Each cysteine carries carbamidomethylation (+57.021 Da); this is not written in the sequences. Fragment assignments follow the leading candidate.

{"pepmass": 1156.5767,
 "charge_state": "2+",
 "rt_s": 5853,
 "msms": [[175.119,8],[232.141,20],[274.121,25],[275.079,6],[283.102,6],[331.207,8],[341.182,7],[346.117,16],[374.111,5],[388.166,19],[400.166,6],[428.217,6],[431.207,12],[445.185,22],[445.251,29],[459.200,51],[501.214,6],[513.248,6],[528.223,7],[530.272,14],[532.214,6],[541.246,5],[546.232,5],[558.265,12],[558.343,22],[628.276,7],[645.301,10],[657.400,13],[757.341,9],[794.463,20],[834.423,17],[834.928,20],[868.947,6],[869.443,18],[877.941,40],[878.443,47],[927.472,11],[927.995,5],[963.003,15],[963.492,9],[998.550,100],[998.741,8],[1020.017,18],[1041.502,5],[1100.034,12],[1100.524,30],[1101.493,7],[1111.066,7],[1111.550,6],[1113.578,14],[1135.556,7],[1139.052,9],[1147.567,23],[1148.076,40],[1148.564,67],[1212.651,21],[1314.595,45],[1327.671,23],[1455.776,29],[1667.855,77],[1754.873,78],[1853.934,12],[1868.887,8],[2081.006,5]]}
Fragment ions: y9 = 998.550 | y16 = 1754.873 | y15 = 1667.855 | b4 = 459.200 | y16 2+ isotope = 878.443 | b12 = 1314.595 | precursor-NH3 2+ = 1148.076 | y16 2+ = 877.941 | y13 = 1455.776 | y4 = 445.251 | b2 = 274.121 | precursor-H2O 2+ = 1147.567 | y12 = 1327.671 | y5 = 558.343 | internal CNAV = 445.185 | y11 = 1212.651 | y7 = 794.463 | y2 = 232.141 | y15 2+ isotope = 834.928 | b3 = 388.166 | y16-NH3 2+ = 869.443 | y19 2+ = 1020.017 | y15 2+ = 834.423 | internal CNA = 346.117 | y18 2+ = 963.003 | a5 = 530.272 | y10 = 1113.578 | y6 = 657.400 | y17 = 1853.934 | a4 = 431.207 | b5 = 558.265 | y20 2+ = 1100.034 | y17 2+ = 927.472 | b6 = 645.301 | y3 = 331.207 | y1 = 175.119 | b6-NH3 = 628.276 | internal PDK = 341.182 | y16-H2O 2+ = 868.947 | internal CN = 275.079 | b5-NH3 = 541.246 | b19 = 2081.006
Proposed peptides:
* ICNAVSPDKDVDGFHVINVGR [high]
Mods: only the fixed ones
Molecular formula: C99H158N30O32S
Theoretical neutral mass: 2311.1379 Da
Mass error: +0.4 ppm
Cleavages seen: 18 of 20
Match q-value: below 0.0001

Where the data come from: Organisms in this study: Homo sapiens and Mus musculus. Proteolytic enzyme: trypsin. The instrument was Q Exactive.